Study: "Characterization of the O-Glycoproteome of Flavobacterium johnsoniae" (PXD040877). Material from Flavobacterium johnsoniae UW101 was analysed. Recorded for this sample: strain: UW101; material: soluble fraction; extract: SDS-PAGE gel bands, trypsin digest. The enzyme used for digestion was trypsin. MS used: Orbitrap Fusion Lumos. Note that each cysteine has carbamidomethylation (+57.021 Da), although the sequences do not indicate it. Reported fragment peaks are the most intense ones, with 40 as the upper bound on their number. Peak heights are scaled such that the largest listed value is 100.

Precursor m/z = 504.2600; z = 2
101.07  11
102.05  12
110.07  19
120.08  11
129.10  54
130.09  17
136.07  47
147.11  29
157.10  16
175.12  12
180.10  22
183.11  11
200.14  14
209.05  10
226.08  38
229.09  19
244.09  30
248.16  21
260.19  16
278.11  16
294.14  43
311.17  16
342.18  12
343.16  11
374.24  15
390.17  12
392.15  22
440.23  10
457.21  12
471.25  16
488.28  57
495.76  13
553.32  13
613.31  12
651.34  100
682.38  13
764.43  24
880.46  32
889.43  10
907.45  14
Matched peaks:
147.11 y1
260.19 y2
374.24 y3
488.28 y4
651.34 y5
764.43 y6
244.09 b2
129.10 y1-H2O
130.09 y1-NH3
471.25 y4-NH3
226.08 b2-H2O
102.05 a1
229.09 int NN
278.11 int YN
342.18 int NNI
392.15 int YNN
136.07 immonium Y
Possible peptides: {"ENIYNNIK": "99%"}
Modifications: none
Calculated mass: 1006.5084 Da
Precursor mass error: -2.9 ppm
Matched intensity: 59%
Bonds covered: 6 of 7
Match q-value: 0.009
Measured neutral mass: 1006.505 Da
Order taken from the database: E1-N2
Likely co-fragmented peptide: IM[Oxidation]EIQPTELHQR [z=3] - y1 175.12, b3 390.17, y3 440.23, y4 553.32, y7 880.46